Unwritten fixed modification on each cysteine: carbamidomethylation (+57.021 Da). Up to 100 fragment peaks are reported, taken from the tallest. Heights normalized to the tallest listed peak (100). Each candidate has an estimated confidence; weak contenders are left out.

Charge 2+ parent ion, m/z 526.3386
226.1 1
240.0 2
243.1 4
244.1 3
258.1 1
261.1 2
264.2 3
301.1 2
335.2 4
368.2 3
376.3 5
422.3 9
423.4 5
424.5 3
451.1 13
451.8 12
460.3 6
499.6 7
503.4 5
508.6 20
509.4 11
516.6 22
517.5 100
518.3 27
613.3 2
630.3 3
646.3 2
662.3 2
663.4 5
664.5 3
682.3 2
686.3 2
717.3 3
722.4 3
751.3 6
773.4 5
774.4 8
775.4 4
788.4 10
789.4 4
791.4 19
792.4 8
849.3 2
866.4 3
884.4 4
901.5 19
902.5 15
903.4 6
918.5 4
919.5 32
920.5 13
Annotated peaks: y2 +LK(+4.03) = 264.2, y3 +A = 335.2, y4 +S = 422.3, y6 +QL = 663.4, y7 +Q = 791.4, y8 +Q = 919.5, y8^2 = 460.3, b2 +K(+4.03)Q = 261.1, b5 +QQL = 630.3, b6 +S = 717.3, b7 +A = 788.4, b8 +L = 901.5, y6-NH3 = 646.3, y7-H2O = 773.4, y7-NH3 = 774.4, b2-H2O = 243.1, b5-NH3 = 613.3, b8-NH3 = 884.4, parent-H2O^2 = 517.5, y7-NH3+i = 775.4, b7+i = 789.4, y7+i = 792.4, y8+i = 920.5
Likeliest peptide: K(+4.03)QQQLSALK(+4.03)
P(correct): 99%
Calculated monoisotopic mass: 1050.6637 Da
Precursor mass error: -1.0 ppm
Matched intensity: 58%
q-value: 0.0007
Protein match: Myosin-10 (MYH10, P35580)
Residues: 809-817
Precursor neutral mass: 1050.663 Da
Residues the ladder does not order: Q4-L5

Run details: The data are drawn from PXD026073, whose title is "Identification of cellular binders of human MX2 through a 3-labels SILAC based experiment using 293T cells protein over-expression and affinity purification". The sample was sourced from Homo sapiens. Protein digestion was performed with trypsin. Instrument of acquisition: LTQ Orbitrap Velos. Fragment m/z values are accurate only to about 0.5.